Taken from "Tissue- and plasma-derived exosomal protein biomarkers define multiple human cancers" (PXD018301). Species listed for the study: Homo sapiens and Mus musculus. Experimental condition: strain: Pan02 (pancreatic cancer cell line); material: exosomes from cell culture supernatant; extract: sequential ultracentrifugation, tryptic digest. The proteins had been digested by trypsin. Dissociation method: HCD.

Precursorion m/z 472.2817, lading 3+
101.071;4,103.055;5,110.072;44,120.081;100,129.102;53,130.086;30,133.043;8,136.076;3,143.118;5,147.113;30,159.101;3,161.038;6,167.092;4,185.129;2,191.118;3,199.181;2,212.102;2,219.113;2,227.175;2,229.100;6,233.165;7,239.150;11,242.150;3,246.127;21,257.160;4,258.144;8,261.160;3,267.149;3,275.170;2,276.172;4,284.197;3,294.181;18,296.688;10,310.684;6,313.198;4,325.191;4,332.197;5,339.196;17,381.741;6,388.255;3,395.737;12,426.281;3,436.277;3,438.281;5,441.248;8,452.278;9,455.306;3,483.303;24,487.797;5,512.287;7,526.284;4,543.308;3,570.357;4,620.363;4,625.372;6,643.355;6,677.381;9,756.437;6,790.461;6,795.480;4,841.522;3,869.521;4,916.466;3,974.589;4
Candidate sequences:
  (cam)-VRLGHGLLAFFK (tentative, 60%)
Precursor neutral mass: 1413.823 Da
Annotated peaks:
101.071;4 "none",103.055;5 "none",110.072;44 "H immonium",120.081;100 "F immonium",129.102;53 "a1",130.086;30 "y1-NH3",133.043;8 "none",136.076;3 "none",143.118;5 "none",147.113;30 "y1",159.101;3 "none",161.038;6 "none",167.092;4 "none",185.129;2 "int LA",191.118;3 "int AF-CO",199.181;2 "int LL-CO",212.102;2 "none",219.113;2 "int AF",227.175;2 "int LL",229.100;6 "none",233.165;7 "none",239.150;11 "none",242.150;3 "none",246.127;21 "none",257.160;4 "none",258.144;8 "none",261.160;3 "none",267.149;3 "none",275.170;2 "none",276.172;4 "y2-H2O",284.197;3 "int GLL",294.181;18 "y2",296.688;10 "none",310.684;6 "b5++",313.198;4 "b2",325.191;4 "none",332.197;5 "int LAF",339.196;17 "b6++",381.741;6 "none",388.255;3 "none",395.737;12 "b7++",426.281;3 "b3",436.277;3 "none",438.281;5 "none",441.248;8 "y3",452.278;9 "b8++",455.306;3 "a4",483.303;24 "b4",487.797;5 "b9++",512.287;7 "y4",526.284;4 "none",543.308;3 "y10-NH3++",570.357;4 "none",620.363;4 "b5",625.372;6 "y5",643.355;6 "none",677.381;9 "b6",756.437;6 "none",790.461;6 "b7",795.480;4 "y7",841.522;3 "none",869.521;4 "none",916.466;3 "none",974.589;4 "b9"